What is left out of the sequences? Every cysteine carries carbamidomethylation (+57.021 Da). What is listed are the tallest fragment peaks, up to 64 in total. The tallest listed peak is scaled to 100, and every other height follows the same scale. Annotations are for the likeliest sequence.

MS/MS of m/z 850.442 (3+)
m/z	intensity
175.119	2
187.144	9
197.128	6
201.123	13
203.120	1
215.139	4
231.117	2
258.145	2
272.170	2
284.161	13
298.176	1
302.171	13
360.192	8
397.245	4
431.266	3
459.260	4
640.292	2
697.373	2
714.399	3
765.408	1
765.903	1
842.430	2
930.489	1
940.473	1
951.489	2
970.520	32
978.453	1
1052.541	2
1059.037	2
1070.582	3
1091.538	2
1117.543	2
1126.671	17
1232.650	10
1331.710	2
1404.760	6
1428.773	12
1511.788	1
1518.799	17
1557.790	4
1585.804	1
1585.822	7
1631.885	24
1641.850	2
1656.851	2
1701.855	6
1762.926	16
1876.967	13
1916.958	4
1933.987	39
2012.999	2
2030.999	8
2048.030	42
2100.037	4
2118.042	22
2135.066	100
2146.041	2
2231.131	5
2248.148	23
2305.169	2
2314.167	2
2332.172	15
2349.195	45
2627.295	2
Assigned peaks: y1 +R at 175.12, y2 +P at 272.17, y7 at 714.40, y11 at 1126.67, y13 +YD at 1404.76, y14 +N at 1518.80, y15 +L at 1631.89, y16 +M at 1762.93, y17 +N at 1876.97, y18 +G at 1933.99, y19 +N at 2048.03, y20 +S at 2135.07, y21 +L at 2248.15, y22 +T at 2349.20, b2 +TV at 201.12, b3 +T at 302.17, y7-NH3 at 697.37, y18-NH3 at 1916.96, y19-NH3 at 2031.00, y20-NH3 at 2118.04, y20-H2O(2+) at 1059.04, y21-NH3 at 2231.13, y22-NH3 at 2332.17, b3-H2O at 284.16, b4-H2O at 397.25, int(TL-CO) at 187.14, int(TL-H2O) at 197.13, int(TL) at 215.14
Possible peptides:
1. TVTLSNGNMLNYDSVLIATGGRPR 99%
Modified residues: none
Molecular formula: C108H181N33O36S
Share of listed intensity explained: 77%
Bond coverage: 14 of 23
Observed mass: 2548.304 Da
Order not fixed by the main ion series: T1-V2, Y12-D13, S14-I17, A18-R22

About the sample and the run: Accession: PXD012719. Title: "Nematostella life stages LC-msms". The analysed material came from Nematostella vectensis. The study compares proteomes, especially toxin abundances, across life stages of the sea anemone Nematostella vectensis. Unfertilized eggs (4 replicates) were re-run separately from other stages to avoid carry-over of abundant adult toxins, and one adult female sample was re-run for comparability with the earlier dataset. Digested with trypsin. Measured on Q Exactive. These are deconvoluted peaks, so an ion of higher charge, the precursor included, can appear at its 1+ m/z.